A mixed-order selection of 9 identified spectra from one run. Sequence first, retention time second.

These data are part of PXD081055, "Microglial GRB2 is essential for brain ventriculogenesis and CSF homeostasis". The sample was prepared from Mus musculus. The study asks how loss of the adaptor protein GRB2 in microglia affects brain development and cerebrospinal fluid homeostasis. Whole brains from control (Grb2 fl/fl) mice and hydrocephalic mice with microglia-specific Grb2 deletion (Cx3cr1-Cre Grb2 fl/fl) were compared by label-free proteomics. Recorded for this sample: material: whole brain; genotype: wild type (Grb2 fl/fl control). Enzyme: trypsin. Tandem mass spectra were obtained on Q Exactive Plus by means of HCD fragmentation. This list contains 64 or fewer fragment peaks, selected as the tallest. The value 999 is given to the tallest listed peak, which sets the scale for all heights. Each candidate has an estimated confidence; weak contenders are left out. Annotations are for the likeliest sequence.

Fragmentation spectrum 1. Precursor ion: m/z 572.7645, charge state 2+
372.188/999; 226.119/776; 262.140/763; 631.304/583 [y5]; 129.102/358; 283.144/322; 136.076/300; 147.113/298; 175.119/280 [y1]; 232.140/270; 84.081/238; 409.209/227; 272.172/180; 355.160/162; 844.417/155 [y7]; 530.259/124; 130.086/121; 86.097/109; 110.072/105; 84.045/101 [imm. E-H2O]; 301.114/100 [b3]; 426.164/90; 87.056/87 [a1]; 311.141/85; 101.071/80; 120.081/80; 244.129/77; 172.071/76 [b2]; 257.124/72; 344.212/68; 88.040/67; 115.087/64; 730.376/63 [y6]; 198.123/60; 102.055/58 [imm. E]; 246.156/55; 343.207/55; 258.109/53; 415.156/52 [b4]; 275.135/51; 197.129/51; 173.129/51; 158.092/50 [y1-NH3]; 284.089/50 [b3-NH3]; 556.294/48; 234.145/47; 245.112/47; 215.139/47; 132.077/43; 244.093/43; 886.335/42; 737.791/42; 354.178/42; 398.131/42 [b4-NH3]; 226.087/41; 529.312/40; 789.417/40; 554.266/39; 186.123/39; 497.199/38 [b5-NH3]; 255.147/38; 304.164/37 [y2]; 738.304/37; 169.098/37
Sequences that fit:
* NGENVPETER, 99%
Eluted at 19.4 min

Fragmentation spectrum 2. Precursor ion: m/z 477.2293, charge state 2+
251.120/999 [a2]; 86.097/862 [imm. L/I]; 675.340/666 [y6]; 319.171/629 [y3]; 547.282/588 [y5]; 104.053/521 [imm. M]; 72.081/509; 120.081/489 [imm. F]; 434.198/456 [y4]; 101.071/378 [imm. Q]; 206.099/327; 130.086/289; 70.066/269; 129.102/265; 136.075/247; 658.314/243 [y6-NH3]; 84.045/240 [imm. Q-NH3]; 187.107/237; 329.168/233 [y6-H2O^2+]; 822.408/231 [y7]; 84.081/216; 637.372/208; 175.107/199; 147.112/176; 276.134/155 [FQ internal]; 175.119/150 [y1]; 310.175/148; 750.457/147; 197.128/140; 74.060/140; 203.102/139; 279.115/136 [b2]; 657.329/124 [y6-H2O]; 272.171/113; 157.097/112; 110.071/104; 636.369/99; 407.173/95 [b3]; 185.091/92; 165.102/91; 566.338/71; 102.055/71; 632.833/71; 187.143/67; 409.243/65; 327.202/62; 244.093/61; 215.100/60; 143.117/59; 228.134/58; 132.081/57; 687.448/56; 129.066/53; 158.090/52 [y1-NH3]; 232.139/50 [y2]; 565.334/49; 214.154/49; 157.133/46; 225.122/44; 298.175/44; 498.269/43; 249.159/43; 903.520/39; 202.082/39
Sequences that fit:
* MFQIDSGR, 99%
Eluted at 57.0 min

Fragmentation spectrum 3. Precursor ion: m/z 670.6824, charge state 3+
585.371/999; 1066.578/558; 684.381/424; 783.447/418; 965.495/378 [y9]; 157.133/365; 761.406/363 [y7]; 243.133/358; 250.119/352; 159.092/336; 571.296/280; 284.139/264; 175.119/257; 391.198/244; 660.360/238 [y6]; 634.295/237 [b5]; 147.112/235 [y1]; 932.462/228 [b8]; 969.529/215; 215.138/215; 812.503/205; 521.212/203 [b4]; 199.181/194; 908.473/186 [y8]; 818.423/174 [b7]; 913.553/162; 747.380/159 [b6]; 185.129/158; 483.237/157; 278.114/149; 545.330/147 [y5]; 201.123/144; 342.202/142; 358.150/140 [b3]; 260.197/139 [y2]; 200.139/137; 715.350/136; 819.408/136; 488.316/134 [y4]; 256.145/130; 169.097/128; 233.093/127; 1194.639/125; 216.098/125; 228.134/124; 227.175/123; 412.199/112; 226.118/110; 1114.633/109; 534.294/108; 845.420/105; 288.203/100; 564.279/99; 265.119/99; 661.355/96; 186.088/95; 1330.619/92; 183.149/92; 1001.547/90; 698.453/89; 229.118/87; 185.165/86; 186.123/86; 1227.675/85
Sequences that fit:
* GYHYIIANLGFTDGDLLK, 99%
Likely co-fragmented peptide: LEVLTNLANETNIPTVLR (3+, m/z 670.71): y1 175.119, b2 243.133, y2 288.203, b3 342.202, y5 585.371, y6 698.453, y7 812.503, y8 913.553, y11 1227.675
Eluted at 142.4 min

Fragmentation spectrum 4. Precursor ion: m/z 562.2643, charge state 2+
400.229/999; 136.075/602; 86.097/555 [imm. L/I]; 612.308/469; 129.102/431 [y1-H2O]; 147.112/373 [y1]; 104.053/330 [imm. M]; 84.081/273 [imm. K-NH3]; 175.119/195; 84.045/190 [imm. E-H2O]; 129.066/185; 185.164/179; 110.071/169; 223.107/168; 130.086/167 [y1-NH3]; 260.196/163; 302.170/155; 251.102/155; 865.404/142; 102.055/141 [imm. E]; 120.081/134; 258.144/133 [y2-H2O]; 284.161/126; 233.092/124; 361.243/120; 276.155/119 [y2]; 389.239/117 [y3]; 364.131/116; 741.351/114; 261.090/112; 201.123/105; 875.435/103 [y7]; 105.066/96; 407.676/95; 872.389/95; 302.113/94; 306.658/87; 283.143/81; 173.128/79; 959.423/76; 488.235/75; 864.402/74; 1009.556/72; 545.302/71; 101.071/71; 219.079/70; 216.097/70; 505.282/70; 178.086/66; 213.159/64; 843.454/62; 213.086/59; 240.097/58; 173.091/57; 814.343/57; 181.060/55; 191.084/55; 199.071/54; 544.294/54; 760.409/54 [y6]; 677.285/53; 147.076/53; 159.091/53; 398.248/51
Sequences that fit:
* M[Oxidation]TDEEILEK, 99%
Eluted at 39.1 min

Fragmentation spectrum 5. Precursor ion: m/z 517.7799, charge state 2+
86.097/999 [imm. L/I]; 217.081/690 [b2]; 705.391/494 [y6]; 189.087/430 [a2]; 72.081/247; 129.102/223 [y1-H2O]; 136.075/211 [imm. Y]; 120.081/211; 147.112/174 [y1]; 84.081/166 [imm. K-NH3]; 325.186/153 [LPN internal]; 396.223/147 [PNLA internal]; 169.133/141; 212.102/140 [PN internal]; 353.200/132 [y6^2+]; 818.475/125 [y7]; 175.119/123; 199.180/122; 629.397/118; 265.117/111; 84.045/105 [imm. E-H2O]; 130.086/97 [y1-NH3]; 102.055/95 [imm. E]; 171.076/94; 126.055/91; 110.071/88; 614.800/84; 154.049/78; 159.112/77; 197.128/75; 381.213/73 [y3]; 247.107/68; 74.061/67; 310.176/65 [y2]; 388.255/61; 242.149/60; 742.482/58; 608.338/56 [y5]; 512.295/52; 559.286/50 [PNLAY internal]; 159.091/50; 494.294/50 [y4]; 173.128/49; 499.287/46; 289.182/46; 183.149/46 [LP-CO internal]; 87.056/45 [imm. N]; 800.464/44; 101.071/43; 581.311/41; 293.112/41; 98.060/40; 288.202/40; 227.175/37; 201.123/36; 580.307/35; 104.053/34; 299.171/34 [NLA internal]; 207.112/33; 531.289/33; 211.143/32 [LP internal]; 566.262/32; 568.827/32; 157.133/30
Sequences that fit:
* SELPNLAYK, 99%
Eluted at 69.7 min

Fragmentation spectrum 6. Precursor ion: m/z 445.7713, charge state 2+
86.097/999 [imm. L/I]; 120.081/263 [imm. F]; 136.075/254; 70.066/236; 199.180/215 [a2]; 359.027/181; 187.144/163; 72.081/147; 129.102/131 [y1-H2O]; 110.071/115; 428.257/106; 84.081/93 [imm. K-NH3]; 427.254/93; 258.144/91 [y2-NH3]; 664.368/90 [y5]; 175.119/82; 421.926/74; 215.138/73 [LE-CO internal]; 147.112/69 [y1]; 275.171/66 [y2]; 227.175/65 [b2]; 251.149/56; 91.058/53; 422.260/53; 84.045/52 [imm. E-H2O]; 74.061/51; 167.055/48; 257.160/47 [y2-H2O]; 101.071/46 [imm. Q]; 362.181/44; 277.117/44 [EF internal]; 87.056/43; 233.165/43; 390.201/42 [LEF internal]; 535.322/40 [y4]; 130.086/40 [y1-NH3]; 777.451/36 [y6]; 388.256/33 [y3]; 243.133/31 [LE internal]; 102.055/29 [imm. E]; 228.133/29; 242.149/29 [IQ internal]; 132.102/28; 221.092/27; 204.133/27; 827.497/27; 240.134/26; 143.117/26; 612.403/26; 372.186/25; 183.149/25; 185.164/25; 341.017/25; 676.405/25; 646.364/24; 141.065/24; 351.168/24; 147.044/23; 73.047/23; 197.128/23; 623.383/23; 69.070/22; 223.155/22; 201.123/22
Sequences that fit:
* LLEFIQK, 99%
Eluted at 85.2 min

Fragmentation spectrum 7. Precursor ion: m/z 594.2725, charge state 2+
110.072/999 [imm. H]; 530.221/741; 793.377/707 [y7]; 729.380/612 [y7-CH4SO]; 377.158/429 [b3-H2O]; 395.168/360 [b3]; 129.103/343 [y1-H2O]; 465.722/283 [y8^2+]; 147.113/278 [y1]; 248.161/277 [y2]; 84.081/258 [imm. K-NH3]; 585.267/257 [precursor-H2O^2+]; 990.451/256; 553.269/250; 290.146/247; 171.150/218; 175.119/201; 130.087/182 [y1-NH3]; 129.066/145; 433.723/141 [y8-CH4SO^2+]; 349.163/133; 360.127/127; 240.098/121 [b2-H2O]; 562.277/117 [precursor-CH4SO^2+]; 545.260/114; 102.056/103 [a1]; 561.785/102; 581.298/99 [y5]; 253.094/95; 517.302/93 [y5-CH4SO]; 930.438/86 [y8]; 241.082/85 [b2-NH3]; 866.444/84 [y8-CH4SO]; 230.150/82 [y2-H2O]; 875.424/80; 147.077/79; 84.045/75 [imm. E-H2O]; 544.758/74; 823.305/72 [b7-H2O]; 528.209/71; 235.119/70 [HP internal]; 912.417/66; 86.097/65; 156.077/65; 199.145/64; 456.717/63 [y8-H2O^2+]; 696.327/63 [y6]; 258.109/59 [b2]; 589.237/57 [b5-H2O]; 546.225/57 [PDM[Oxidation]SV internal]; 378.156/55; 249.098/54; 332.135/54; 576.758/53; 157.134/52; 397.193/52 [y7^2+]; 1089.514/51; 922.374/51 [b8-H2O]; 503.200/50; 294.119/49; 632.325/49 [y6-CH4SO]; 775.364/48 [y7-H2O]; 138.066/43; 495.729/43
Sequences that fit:
* EQHPDM[Oxidation]SVTK, 99%
Eluted at 15.8 min

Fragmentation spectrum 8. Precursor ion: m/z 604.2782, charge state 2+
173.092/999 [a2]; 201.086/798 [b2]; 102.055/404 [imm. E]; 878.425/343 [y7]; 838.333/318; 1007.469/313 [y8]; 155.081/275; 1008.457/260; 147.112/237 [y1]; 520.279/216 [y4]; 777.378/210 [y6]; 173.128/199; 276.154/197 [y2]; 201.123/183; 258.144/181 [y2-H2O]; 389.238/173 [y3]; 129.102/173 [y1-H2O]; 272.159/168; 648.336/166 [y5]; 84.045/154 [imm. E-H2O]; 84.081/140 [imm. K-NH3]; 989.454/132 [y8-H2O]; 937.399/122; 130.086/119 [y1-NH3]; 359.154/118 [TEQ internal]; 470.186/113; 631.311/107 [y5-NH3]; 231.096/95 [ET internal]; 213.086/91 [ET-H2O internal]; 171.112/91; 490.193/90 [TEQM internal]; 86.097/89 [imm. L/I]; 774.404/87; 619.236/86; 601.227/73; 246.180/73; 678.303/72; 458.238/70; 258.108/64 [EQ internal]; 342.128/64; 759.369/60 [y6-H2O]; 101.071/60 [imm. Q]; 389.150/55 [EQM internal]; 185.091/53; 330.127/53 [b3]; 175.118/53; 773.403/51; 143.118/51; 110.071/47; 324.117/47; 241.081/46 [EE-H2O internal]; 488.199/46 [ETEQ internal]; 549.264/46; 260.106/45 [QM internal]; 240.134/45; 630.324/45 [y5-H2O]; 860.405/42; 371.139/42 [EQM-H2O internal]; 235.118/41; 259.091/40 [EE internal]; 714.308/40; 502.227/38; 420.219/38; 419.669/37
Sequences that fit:
* AEETEQMIEK, 99%
Likely co-fragmented peptide: SLAVC[Carbamidomethyl]EESSAR (2+, m/z 604.78): y1 175.118, b2 201.123, b3 272.159, y4 420.219, y5 549.264, y6 678.303, y7 838.333, y8 937.399
Eluted at 30.9 min

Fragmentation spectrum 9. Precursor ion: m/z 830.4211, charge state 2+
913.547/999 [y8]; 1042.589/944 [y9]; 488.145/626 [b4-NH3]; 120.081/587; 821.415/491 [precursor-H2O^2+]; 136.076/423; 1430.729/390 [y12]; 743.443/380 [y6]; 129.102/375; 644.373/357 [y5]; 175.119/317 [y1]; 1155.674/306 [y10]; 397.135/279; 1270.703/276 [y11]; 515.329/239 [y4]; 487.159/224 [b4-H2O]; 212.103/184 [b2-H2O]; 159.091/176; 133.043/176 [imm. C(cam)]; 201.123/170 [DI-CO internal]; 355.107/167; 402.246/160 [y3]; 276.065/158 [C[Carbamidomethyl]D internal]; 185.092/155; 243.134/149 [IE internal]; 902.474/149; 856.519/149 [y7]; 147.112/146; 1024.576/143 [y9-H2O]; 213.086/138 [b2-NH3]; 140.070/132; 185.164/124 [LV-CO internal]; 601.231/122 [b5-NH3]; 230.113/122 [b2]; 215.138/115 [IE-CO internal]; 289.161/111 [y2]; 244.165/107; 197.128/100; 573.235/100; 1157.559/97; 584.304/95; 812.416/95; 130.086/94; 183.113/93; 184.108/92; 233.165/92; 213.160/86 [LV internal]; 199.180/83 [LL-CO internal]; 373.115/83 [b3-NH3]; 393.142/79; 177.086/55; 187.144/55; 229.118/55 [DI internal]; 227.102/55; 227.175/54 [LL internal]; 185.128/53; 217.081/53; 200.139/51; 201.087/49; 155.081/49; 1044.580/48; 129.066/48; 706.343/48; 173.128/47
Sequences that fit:
* QTC[Carbamidomethyl]DIEGLVELLNR, 99%
Eluted at 146.6 min